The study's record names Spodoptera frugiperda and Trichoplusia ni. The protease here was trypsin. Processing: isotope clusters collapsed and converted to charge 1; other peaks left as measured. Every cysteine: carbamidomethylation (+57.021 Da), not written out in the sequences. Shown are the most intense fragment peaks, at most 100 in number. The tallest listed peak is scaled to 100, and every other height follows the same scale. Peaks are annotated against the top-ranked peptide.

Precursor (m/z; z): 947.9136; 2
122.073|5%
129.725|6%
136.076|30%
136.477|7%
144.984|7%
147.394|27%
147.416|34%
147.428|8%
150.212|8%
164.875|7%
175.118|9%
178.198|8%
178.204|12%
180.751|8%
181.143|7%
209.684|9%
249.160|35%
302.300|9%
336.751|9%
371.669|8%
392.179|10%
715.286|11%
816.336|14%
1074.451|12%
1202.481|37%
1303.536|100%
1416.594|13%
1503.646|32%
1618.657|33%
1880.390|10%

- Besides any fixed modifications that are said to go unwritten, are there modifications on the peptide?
  No, nothing to report.

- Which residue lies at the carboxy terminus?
  Arginine [R].

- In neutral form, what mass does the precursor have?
  1893.813 Da, obtained as 2 × (m/z − 1.00728).

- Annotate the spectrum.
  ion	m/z
y1 +R	175.118
y5	715.286
y6 +T	816.336
y9 +EEQ	1202.481
y10 +T	1303.536
y11 +L	1416.594
y12 +S	1503.646
y13 +D	1618.657
b3 +YLD	392.179
a2	249.160
imm(Y)	136.076

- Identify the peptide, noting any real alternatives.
  YLDSLTEEQTMMYDR 0.99

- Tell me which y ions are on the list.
  y1, y5, y6, y9, y10, y11, y12 and y13.